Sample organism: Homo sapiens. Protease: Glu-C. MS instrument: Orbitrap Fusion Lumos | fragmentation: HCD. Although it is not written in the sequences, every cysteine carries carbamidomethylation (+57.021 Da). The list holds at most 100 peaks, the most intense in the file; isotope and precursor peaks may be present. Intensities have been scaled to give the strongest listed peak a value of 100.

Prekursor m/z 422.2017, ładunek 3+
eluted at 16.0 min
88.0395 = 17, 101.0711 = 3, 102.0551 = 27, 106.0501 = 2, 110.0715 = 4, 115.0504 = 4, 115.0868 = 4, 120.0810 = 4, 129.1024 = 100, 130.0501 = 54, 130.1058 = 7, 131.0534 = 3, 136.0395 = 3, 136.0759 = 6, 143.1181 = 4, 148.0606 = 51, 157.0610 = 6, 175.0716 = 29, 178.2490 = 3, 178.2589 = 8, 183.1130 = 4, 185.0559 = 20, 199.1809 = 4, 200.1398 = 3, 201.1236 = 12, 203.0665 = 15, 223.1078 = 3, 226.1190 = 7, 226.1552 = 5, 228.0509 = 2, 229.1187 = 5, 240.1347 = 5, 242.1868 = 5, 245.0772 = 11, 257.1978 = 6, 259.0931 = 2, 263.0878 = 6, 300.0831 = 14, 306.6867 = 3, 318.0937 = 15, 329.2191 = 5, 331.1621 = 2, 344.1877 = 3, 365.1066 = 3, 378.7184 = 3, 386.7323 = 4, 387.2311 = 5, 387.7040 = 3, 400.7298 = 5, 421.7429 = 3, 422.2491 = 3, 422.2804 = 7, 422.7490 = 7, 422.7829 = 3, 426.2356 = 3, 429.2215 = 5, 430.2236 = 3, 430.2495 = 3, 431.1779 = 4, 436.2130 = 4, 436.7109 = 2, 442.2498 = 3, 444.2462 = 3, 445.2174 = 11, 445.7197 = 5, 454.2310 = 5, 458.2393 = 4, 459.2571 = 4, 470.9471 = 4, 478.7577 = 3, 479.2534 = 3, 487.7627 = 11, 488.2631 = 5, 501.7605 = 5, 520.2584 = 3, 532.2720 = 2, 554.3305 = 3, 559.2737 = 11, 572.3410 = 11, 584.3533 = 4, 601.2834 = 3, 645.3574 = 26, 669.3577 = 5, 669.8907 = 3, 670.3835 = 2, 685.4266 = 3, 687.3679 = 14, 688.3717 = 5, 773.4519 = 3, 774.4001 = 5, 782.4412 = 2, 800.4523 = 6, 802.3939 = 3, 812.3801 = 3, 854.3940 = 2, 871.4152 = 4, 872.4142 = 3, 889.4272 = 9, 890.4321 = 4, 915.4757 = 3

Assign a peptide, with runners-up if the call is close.
* DSDLKKSDIDE [0.99]

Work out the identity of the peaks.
{"88.04": "a1", "102.06": "imm E", "130.05": "y1-H2O", "131.05": "y1-H2O M+1", "148.06": "y1", "175.07": "a2", "185.06": "b2-H2O", "201.12": "int. DL-CO", "203.07": "b2", "229.12": "int. DL", "242.19": "int. LK", "245.08": "y2-H2O", "257.20": "int. KK", "263.09": "y2", "300.08": "b3-H2O", "318.09": "b3", "331.16": "int. KSD", "344.19": "b6++", "387.70": "b7++", "431.18": "b4", "436.21": "b8-H2O++", "436.71": "b8-H2O++ M+1", "444.25": "int. SDLK", "445.22": "b8++", "445.72": "b8++ M+1", "459.26": "int. KKSD", "501.76": "b9++", "559.27": "b5", "669.36": "b6-H2O", "687.37": "b6", "688.37": "b6 M+1", "774.40": "b7", "871.42": "b8-H2O", "872.41": "b8-H2O M+1", "889.43": "b8", "890.43": "b8 M+1"}

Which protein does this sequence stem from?
Endoplasmic reticulum chaperone BiP (HSPA5, P11021), residues 348 to 358.

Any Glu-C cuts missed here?
The peptide contains none.

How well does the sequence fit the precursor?
Theoretical m/z 422.2016; mass error +0.2 ppm.

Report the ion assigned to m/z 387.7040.
m/z 387.7040: b7++, the first 7 residues (DSDLKKS), charge 2+.